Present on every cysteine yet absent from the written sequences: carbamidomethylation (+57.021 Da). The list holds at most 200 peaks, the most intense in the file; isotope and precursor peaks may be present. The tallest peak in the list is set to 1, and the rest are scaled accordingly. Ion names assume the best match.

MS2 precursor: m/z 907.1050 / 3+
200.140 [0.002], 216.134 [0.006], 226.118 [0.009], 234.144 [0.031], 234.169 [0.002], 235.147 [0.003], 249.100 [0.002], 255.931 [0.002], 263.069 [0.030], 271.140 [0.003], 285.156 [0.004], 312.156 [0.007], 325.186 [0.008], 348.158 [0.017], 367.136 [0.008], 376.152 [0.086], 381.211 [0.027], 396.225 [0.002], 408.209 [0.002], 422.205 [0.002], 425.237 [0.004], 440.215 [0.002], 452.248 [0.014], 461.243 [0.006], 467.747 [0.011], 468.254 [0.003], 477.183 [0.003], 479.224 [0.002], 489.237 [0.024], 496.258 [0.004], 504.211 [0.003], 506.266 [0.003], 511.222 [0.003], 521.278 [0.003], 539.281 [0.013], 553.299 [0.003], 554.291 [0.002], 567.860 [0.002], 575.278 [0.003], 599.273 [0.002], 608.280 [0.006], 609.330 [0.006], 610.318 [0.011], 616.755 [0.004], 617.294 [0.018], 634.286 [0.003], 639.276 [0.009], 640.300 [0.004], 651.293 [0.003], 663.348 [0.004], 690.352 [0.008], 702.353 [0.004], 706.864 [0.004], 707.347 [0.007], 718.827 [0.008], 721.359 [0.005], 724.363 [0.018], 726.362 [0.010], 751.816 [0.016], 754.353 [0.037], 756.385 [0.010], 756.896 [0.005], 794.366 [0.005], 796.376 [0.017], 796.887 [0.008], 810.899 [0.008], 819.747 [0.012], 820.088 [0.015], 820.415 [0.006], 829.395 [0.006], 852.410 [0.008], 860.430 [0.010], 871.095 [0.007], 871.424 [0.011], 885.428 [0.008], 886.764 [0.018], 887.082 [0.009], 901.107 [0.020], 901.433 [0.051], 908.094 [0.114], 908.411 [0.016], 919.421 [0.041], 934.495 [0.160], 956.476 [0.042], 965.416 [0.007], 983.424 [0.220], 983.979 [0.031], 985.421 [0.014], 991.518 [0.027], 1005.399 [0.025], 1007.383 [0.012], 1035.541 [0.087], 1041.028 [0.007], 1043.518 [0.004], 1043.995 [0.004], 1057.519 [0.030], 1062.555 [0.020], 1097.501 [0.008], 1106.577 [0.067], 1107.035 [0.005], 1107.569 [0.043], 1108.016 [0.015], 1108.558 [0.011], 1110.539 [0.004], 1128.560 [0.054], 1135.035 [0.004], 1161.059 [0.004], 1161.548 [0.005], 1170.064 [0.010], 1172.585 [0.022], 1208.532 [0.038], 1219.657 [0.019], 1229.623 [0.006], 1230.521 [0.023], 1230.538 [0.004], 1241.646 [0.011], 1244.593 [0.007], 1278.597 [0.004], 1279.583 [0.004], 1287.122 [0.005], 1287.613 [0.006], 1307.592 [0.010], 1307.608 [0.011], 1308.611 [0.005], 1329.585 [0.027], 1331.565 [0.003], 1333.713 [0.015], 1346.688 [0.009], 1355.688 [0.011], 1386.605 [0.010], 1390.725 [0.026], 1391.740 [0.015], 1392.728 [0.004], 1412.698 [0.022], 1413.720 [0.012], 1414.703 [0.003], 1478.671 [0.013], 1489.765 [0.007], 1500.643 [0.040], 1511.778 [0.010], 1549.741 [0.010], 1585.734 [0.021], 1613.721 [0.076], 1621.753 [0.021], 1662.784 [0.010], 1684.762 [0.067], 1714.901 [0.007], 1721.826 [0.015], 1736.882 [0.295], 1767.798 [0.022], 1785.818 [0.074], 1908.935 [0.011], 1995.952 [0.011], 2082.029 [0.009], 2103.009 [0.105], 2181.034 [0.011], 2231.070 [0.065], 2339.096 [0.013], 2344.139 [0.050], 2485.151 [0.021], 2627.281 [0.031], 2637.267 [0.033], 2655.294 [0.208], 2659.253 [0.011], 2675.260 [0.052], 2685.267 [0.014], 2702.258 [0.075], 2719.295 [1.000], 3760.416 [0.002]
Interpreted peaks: no ion series assigned
Putative peptide: no reliable match
Precursor neutral mass: 2718.293 Da

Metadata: Species in the dataset: Synechococcus sp. and Picosynechococcus sp. PCC 7002. Sample details: strain: PCC 7002; material: cells; medium: A+ medium, 37 °C, continuous light; treatment: biotin-phenol 2.5 mM 30 min then H2O2 10 mM 1 min (APEX2 labelling); extract: streptavidin enrichment of biotinylated proteins, on-bead trypsin digest. The proteins underwent trypsin digestion. Mass spectrometer: Q Exactive HF-X. Where isotope peaks gave a fragment's charge, it was converted to its singly charged m/z.